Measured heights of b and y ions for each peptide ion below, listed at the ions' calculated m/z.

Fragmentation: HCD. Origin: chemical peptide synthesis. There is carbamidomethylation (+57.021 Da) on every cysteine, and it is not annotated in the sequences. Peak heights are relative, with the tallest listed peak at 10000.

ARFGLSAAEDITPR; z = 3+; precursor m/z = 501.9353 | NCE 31
1018.495; 2500 "b10"
959.479; 200 "y9"
903.468; 900 "b9"
872.447; 600 "y8"
801.410; 2600 "y7"
774.426; 4299 "b8"
730.373; 6099 "y6"
703.389; 8599 "b7"
632.352; 3201 "b6"
616.817; 200 "b12 2+"
601.330; 10000 "y5"
545.319; 1801 "b5"
486.303; 5898 "y4"
432.235; 400 "b4"
387.716; 400 "b8 2+"
373.219; 5601 "y3"
352.198; 900 "b7 2+"
316.679; 200 "b6 2+"
272.172; 3799 "y2"
243.655; 200 "y4 2+"
228.146; 300 "b2"
175.119; 1000 "y1"

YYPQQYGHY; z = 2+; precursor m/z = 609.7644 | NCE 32
1055.458; 100 "y8"
892.395; 10000 "y7"
795.342; 1600 "y6"
667.283; 2000 "y5"
539.225; 2500 "y4"
528.233; 500 "y8 2+"
446.701; 8701 "y7 2+"
398.175; 200 "y6 2+"
376.162; 1899 "y3"
327.134; 900 "b2"
319.140; 2100 "y2"
182.081; 600 "y1"

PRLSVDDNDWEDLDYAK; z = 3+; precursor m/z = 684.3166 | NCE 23
1268.543; 200 "y10"
1198.549; 600 "b10"
1154.500; 900 "y9"
1039.473; 3601 "y8"
1012.469; 5200 "b9"
952.919; 300 "b16 2+"
917.400; 300 "b15 2+"
899.394; 100 "y15 2+"
897.442; 1100 "b8"
853.394; 10000 "y7"
835.868; 900 "b14 2+"
783.400; 1600 "b7"
778.355; 400 "b13 2+"
724.351; 7998 "y6"
721.813; 1801 "b12 2+"
668.373; 1200 "b6"
664.299; 3301 "b11 2+"
634.775; 200 "y10 2+"
609.324; 1801 "y5"
599.778; 3799 "b10 2+"
577.754; 1100 "y9 2+"
553.346; 1100 "b5"
520.240; 2700 "y8 2+"
506.738; 9199 "b9 2+"
496.240; 2000 "y4"
454.277; 400 "b4"
449.225; 1300 "b8 2+"
427.201; 200 "y7 2+"
392.203; 1000 "b7 2+"
381.213; 1400 "y3"
367.245; 200 "b3"
334.690; 600 "b6 2+"
254.161; 500 "b2"
218.150; 1200 "y2"
147.113; 800 "y1"

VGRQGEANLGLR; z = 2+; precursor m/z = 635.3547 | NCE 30
1095.591; 4500 "b11"
982.506; 2800 "b10"
957.511; 7700 "y9"
925.485; 1500 "b9"
829.453; 4900 "y8"
643.389; 6201 "y6"
345.224; 1100 "y3"
313.198; 5898 "b3"
175.119; 10000 "y1"

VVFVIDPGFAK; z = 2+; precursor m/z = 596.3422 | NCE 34
1092.609; 100 "y10"
993.540; 3000 "y9"
846.472; 1600 "y8"
747.404; 3000 "y7"
634.320; 1600 "y6"
519.293; 10000 "y5"
445.281; 300 "b4"
422.240; 300 "y4"
365.218; 300 "y3"
346.213; 1801 "b3"
218.150; 400 "y2"
199.144; 3301 "b2"
147.113; 500 "y1"

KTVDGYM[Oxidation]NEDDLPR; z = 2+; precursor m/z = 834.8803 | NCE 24
1340.542; 3999 "y11"
1284.505; 2000 "b11"
1225.515; 7998 "y10"
1169.478; 2000 "b10"
500.283; 3999 "y4"
444.245; 10000 "b4"
385.256; 7998 "y3"
272.172; 2000 "y2"

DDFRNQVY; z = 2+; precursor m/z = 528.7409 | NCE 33
875.401; 2700 "b7"
826.421; 1000 "y6"
776.332; 10000 "b6"
679.352; 600 "y5"
648.274; 2700 "b5"
534.231; 900 "b4"
438.204; 200 "b7 2+"
388.670; 2000 "b6 2+"
324.640; 600 "b5 2+"
281.150; 700 "y2"
231.061; 2000 "b2"
182.081; 6201 "y1"

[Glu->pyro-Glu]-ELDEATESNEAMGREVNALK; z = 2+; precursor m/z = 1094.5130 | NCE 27
1928.829; 2200 "b18"
1857.792; 1300 "b17"
1743.749; 2100 "b16"
1648.796; 1300 "y15"
1644.681; 1200 "b15"
1547.748; 1899 "y14"
1418.706; 4700 "y13"
1331.674; 2300 "y12"
1217.631; 1899 "y11"
1171.475; 1200 "b11"
1100.438; 4199 "b10"
1088.588; 4700 "y10"
1021.460; 900 "b19 2+"
1017.551; 3000 "y9"
982.455; 2300 "y18 2+"
964.918; 7002 "b18 2+"
929.400; 600 "b17 2+"
924.941; 10000 "y17 2+"
886.510; 5000 "y8"
860.420; 5098 "y16 2+"
857.352; 1000 "b8"
824.902; 4099 "y15 2+"
822.844; 400 "b15 2+"
774.378; 2600 "y14 2+"
770.320; 1500 "b7"
709.856; 5200 "y13 2+"
673.388; 800 "y6"
666.340; 900 "y12 2+"
641.278; 4399 "b6"
544.798; 500 "y10 2+"
544.345; 1600 "y5"
540.230; 5898 "b5"
469.193; 5898 "b4"
445.277; 5498 "y4"
340.150; 2800 "b3"
331.234; 3899 "y3"
260.197; 4800 "y2"
225.123; 400 "b2"
147.113; 6099 "y1"

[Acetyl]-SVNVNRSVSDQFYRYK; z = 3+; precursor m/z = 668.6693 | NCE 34
1292.627; 300 "y10"
1228.592; 500 "b11"
1106.526; 2000 "y8"
1100.533; 1400 "b10"
1019.495; 700 "y7"
985.506; 400 "b9"
937.979; 1000 "y15 2+"
929.448; 500 "b15 2+"
904.468; 2600 "y6"
898.474; 1100 "b8"
888.445; 10000 "y14 2+"
847.916; 400 "b14 2+"
831.423; 3899 "y13 2+"
799.406; 1400 "b7"
781.889; 3301 "y12 2+"
776.409; 3401 "y5"
724.868; 300 "y11 2+"
712.374; 500 "b6"
629.341; 3201 "y4"
553.767; 800 "y8 2+"
510.251; 400 "y7 2+"
493.257; 200 "b9 2+"
466.277; 800 "y3"
452.737; 600 "y6 2+"
442.230; 600 "b4"
388.708; 600 "y5 2+"
356.690; 600 "b6 2+"
343.161; 1801 "b3"
315.174; 200 "y4 2+"
310.176; 500 "y2"
229.118; 700 "b2"
147.113; 500 "y1"

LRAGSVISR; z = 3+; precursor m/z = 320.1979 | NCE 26
584.352; 3799 "b6"
485.283; 6401 "b5"
474.303; 600 "y4"
423.251; 300 "y8 2+"
398.251; 800 "b4"
375.235; 10000 "y3"
292.679; 100 "b6 2+"
262.151; 7300 "y2"
243.145; 200 "b5 2+"
237.655; 100 "y4 2+"
188.121; 900 "y3 2+"
175.119; 1500 "y1"

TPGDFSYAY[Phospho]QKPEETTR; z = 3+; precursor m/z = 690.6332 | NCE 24
1210.445; 1000 "b10"
1082.387; 750 "b9"
984.922; 1751 "y16 2+"
936.396; 10000 "y15 2+"
907.885; 1500 "y14 2+"
850.372; 5751 "y13 2+"
839.357; 1000 "b8"
776.838; 5501 "y12 2+"
768.320; 750 "b7"
733.322; 4252 "y11 2+"
732.352; 8755 "y6"
669.774; 500 "b11 2+"
651.790; 2251 "y10 2+"
518.225; 1250 "b5"
506.257; 3001 "y4"
430.727; 1250 "y7 2+"
371.156; 2001 "b4"
366.680; 1500 "y6 2+"
199.108; 3001 "b2"
175.119; 250 "y1"

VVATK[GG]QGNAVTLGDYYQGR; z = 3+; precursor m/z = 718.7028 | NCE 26
1541.734; 100 "y14"
1413.676; 200 "y13"
1242.611; 200 "y11"
1183.643; 500 "b11"
1171.574; 800 "y10"
1082.595; 800 "b10"
1072.506; 6201 "y9"
1028.016; 200 "y18 2+"
983.527; 1100 "b9"
978.482; 2000 "y17 2+"
971.458; 3000 "y8"
942.964; 500 "y16 2+"
912.490; 200 "b8"
892.440; 500 "y15 2+"
858.374; 10000 "y7"
801.353; 2100 "y6"
771.371; 200 "y14 2+"
741.425; 300 "b6"
707.341; 100 "y13 2+"
686.326; 1899 "y5"
677.378; 100 "b13 2+"
648.867; 200 "b12 2+"
613.367; 200 "b5"
592.325; 600 "b11 2+"
541.801; 300 "b10 2+"
536.757; 500 "y9 2+"
523.262; 1300 "y4"
492.267; 700 "b9 2+"
486.233; 400 "y8 2+"
456.749; 100 "b8 2+"
371.229; 400 "b4"
360.199; 500 "y3"
270.181; 800 "b3"
232.140; 600 "y2"
199.144; 3101 "b2"
175.119; 100 "y1"